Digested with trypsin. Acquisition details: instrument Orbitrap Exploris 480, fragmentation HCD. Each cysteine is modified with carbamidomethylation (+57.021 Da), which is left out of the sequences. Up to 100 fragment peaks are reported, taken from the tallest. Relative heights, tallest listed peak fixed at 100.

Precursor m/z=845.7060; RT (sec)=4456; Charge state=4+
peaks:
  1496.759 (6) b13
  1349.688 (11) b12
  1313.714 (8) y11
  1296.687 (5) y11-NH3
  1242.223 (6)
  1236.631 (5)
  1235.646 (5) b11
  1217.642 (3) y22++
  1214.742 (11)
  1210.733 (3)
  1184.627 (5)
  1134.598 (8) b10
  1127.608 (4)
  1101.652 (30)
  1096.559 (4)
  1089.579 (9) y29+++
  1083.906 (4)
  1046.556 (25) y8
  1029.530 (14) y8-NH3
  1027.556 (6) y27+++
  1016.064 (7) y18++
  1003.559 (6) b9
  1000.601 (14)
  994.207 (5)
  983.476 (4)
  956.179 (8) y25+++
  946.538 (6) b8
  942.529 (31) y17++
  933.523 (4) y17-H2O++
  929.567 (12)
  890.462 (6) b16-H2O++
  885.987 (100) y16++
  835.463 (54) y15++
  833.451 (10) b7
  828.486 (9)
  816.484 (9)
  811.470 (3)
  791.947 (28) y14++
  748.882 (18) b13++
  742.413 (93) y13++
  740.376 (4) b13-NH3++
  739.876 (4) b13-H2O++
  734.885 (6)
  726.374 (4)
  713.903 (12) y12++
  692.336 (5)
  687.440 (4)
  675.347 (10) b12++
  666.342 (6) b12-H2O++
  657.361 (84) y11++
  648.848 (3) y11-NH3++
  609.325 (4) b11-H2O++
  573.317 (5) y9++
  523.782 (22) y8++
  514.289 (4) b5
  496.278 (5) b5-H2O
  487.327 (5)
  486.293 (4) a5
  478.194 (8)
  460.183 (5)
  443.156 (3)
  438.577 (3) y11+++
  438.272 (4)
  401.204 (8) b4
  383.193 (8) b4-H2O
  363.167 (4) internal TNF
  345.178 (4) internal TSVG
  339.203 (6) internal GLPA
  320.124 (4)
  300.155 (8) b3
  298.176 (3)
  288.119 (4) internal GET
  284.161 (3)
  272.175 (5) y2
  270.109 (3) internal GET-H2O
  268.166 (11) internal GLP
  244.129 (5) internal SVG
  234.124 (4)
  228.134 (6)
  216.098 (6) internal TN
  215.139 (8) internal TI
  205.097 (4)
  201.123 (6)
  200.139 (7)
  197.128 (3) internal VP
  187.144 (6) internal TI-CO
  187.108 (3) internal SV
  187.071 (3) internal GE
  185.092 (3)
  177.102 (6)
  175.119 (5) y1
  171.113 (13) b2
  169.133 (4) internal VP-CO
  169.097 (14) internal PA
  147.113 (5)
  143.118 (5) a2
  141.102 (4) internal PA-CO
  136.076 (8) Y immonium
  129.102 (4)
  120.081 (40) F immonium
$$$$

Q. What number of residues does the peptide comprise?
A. The peptide has 30 residues.

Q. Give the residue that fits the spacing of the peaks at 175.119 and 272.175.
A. Gap of 97.056 observed, consistent with residue mass 97.053 for proline (P).

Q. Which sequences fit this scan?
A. IGETIYRLGMTNFLTSVGLPAVPQMVYRPR
P(correct): 99%

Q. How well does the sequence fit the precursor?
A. The mass error is +0.1 ppm, as the calculated m/z is 845.7059.

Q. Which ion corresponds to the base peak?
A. The ion y16++ accounts for m/z 885.987: the last 16 residues (TSVGLPAVPQMVYRPR), charge 2+.

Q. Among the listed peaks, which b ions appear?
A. b2, b3, b4, b5, b7, b8, b9, b10, b11, b12 and b13.